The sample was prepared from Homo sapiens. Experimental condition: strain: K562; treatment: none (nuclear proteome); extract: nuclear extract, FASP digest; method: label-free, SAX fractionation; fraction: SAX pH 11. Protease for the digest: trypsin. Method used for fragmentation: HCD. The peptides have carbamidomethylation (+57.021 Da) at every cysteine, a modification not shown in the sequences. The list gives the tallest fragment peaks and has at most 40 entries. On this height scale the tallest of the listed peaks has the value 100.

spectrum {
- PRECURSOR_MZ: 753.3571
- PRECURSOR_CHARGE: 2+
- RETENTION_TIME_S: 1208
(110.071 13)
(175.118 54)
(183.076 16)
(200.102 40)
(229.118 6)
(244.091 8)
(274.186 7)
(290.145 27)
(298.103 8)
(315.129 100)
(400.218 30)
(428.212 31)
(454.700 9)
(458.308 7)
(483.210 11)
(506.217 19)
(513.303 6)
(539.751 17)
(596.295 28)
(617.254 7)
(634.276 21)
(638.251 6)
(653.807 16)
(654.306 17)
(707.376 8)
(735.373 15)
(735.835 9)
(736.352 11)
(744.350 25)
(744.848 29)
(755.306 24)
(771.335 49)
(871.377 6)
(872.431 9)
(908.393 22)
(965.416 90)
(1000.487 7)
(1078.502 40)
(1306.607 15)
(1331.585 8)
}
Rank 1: AQDIIGHHQSEDR
Posterior probability: 99%
Modifications: none
Elemental formula: C61H96N22O23
Mass error: -1.5 ppm
Matched intensity: 91%
Protein match: Zinc finger CCCH domain-containing protein 13 (ZC3H13, Q5T200)
Position in protein: 934-946
Annotation: immonium H at 110.07; y1 at 175.12; b2-17 at 183.08; b2 at 200.10; DI internal at 229.12; QD internal at 244.09; y2 at 290.15; b3-17 at 298.10; b3 at 315.13; a4 at 400.22; b4 at 428.21; y7(2+) at 454.70; y8(2+) at 483.21; y4 at 506.22; y9(2+) at 539.75; y10(2+) at 596.30; y5-17 at 617.25; y5 at 634.28; y11(2+) at 653.81; y11(2+) 13C at 654.31; a7 at 707.38; b7 at 735.37; p-18(2+) at 744.35; p-17(2+) at 744.85; y6 at 771.34; b8 at 872.43; y7 at 908.39; y8 at 965.42; b9 at 1000.49; y9 at 1078.50; y11 at 1306.61; b12 at 1331.59